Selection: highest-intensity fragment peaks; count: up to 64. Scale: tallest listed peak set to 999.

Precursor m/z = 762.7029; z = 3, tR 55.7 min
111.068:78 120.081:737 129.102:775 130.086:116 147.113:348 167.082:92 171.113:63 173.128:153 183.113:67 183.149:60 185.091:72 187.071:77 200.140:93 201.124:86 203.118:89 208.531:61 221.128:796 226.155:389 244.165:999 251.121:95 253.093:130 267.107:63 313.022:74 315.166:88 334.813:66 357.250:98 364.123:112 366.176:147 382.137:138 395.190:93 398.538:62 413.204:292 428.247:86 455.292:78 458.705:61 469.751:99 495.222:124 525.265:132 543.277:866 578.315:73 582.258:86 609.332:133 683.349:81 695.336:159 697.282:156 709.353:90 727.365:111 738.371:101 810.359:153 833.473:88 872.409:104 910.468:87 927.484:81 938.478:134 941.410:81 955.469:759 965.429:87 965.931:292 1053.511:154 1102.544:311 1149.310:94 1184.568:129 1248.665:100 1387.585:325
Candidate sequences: {"KADLDPSLDFMDSLEHDIPK": "99%"}
Modifications: none
Precursor error: -0.7 ppm
Backbone bonds with an ion: 14 of 19
Species: Homo sapiens
Residues the ladder does not order: K1-A2, P6-S7, L8-D9, S13-L14, H16-D17
Peak labels: 244.17 = y2+; 543.28 = b5+; 129.10 = y1-H2O+; 955.47 = b9+; 120.08 = immonium F; 226.16 = y2-H2O+; 147.11 = y1+; 1102.54 = b10+; 413.20 = int(LDPS); 1053.51 = y9+; 173.13 = int(SL-CO); 366.18 = int(HDI); 382.14 = int(EHD); 938.48 = y8+; 609.33 = y5+; 525.27 = b5-H2O+; 253.09 = int(HD); 1184.57 = y10+; 495.22 = int(LEHD); 130.09 = y1-NH3+; 364.12 = int(EHD-H2O); 727.37 = b7+; 872.41 = y15++; 738.37 = y6+; 469.75 = y8++; 357.25 = y3+; 200.14 = b2+; 167.08 = int(PS-H2O); 709.35 = b7-H2O+; 315.17 = b3+; 965.43 = b17++; 201.12 = int(SL); 428.25 = b4+; 187.07 = int(AD); 185.09 = int(PS); 183.11 = b2-NH3+; 267.11 = int(EH)

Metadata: Origin (species): Homo sapiens. Frag. method: HCD.